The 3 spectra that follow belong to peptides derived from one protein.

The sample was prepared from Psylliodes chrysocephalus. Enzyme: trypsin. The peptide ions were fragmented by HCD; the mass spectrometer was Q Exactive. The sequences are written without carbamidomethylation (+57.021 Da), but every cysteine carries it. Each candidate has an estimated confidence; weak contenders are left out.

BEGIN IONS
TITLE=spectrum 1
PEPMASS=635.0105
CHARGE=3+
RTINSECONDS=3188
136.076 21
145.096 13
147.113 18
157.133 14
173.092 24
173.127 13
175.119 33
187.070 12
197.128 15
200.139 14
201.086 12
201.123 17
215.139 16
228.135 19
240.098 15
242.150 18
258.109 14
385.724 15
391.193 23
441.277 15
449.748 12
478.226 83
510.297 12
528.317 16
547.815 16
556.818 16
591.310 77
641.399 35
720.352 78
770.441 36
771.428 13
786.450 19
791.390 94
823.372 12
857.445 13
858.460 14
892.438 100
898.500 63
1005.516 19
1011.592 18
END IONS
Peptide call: KAQLSIEQLTAELSSER (firm, 99%)
Peak annotations:
145.10 internal TA-CO
173.09 internal TA
173.13 internal LS-CO
175.12 y1
197.13 internal LT-H2O
200.14 b2
201.09 internal AE
201.12 internal LS
215.14 internal LT
240.10 internal EQ-H2O
242.15 internal QL
258.11 internal EQ
385.72 b7++
391.19 y3
441.28 b4
478.23 y4
528.32 b5
547.82 b10-H2O++
556.82 b10++
591.31 y5
641.40 b6
720.35 y6
770.44 b7
791.39 y7
892.44 y8
898.50 b8
1005.52 y9
1011.59 b9

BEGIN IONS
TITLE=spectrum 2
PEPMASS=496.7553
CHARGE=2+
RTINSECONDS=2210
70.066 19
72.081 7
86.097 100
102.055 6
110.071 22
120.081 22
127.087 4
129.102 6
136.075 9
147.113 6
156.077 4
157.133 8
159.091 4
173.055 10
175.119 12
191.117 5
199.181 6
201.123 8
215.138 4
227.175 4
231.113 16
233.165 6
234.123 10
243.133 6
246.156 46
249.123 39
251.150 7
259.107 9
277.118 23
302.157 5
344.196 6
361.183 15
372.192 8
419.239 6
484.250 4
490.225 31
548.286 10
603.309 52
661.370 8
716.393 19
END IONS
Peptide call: EFILEDAR (firm, 99%)
Peak annotations:
86.10 imm L/I
102.06 a1
120.08 imm F
175.12 y1
199.18 internal IL-CO
215.14 internal LE-CO
227.18 internal IL
243.13 internal LE
246.16 y2
249.12 a2
259.11 b2-H2O
277.12 b2
302.16 y5++
361.18 y3
372.19 b3-H2O
490.23 y4
603.31 y5
716.39 y6

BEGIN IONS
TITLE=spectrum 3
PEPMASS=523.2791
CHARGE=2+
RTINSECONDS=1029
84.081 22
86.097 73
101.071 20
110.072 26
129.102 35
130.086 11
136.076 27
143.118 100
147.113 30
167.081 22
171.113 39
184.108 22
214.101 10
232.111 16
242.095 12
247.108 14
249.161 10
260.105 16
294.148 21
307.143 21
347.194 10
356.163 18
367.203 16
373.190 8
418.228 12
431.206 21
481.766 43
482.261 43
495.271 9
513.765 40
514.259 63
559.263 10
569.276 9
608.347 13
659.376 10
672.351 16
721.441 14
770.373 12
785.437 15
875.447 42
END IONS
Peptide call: AVSEQLAAEK (firm, 99%)
Peak annotations:
84.08 imm K-NH3
86.10 imm L/I
101.07 imm Q
129.10 y1-H2O
130.09 y1-NH3
143.12 a2
147.11 y1
171.11 b2
347.19 y3
418.23 y4
659.38 y6
875.45 y8

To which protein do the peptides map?
Myosin heavy chain, non-muscle (PSYICH_LOCUS2261, A0A9P0CKH4).